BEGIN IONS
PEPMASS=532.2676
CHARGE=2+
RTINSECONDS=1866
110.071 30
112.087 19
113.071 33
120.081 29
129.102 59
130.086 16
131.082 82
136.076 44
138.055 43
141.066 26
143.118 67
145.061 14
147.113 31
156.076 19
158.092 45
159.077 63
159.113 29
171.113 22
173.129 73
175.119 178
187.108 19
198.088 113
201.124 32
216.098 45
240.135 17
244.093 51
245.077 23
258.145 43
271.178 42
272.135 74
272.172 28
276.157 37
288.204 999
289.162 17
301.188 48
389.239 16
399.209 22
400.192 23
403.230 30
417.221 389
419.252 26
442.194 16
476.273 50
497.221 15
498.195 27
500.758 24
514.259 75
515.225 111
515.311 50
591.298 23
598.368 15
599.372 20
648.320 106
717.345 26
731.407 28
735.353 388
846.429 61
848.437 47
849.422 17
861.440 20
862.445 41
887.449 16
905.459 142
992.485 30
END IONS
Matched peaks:
147.113	y1 +K
276.157	y2 +E
389.239	y3 +L
476.273	y4 +S
591.298	y5 +D
648.320	y6 +G
735.353	y7 +S
848.437	y8 +L
905.459	y9 +G
992.485	y10 +S
159.077	b2 +AS
216.098	b3 +G
129.102	y1-H2O
130.086	y1-NH3
258.145	y2-H2O
717.345	y7-H2O
887.449	y9-H2O
141.066	b2-H2O
198.088	b3-H2O
131.082	a2
Sequences that fit:
- ASGLSGDSLEK	0.99
Mods: none
Error: +1.2 ppm
Bond coverage: 10 of 10
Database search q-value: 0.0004
Specificity: one end was not made by the enzyme
Stretches of unproven order: none

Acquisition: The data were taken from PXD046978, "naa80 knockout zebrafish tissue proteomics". The sample was taken from Danio rerio. Zebrafish carrying CRISPR knockout alleles of naa80, the actin N-terminal acetyltransferase, were used to test whether Naa80 acetylates actins in vivo. Skeletal muscle, heart and gut from wild-type, heterozygous and homozygous (two allele) adult fish were analysed by shotgun proteomics to read actin N-terminal acetylation status. Recorded for this sample: material: gut; genotype: wild type. The digestion used trypsin. Recorded with HCD fragmentation (instrument: Orbitrap Exploris 480).